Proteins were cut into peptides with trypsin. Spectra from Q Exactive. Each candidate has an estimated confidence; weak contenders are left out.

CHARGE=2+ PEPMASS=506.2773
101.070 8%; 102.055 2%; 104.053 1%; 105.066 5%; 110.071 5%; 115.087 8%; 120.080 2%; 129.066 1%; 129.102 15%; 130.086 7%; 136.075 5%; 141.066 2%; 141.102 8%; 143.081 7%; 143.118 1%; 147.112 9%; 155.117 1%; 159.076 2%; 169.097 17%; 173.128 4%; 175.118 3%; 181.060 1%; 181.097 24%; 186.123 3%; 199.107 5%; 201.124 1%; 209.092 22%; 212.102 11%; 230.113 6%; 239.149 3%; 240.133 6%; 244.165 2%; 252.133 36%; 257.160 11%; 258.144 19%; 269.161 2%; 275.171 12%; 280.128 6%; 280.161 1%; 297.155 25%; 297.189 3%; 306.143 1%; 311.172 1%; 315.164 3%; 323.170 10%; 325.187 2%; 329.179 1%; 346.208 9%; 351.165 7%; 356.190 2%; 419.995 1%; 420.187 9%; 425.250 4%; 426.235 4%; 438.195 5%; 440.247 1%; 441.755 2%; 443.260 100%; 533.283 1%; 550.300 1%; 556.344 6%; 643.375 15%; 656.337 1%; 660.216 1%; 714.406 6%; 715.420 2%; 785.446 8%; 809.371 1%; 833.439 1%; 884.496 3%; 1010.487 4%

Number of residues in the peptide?
Residues: 10.

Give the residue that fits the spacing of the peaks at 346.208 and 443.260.
A gap of 97.052 fits proline (P), residue mass 97.053.

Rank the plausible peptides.
EPAASIPAQK
Chance of being right: 0.99
Next best: none

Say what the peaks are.
101.07  Q immonium
102.06  a1
115.09  internal-AA-CO
129.10  y1-H2O
130.09  y1-NH3
141.07  internal-AS-H2O
141.10  internal-PA-CO
143.08  internal-AA
147.11  y1
159.08  internal-AS
169.10  internal-PA
173.13  internal-SI-CO
199.11  a2
201.12  internal-SI
209.09  b2-H2O
212.10  internal-AAS-H2O
230.11  internal-AAS
240.13  internal-PAA
257.16  y2-H2O
258.14  y2-NH3
275.17  y2
280.13  b3-H2O
297.16  internal-PAQ
329.18  y3-NH3
346.21  y3
351.17  b4-H2O
425.25  y4-H2O
426.24  y4-NH3
438.20  b5-H2O
440.25  internal-PAASI
441.76  y9++
443.26  y4
556.34  y5
643.38  y6
714.41  y7
785.45  y8

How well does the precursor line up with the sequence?
m/z (calc) = 506.2771; error = +0.4 ppm.

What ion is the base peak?
The signal at m/z 443.260 is annotated y4: the last 4 residues (PAQK), charge 1+.

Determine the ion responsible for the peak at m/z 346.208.
m/z 346.208 is assigned as y3, that is, the last 3 residues (AQK), charge 1+.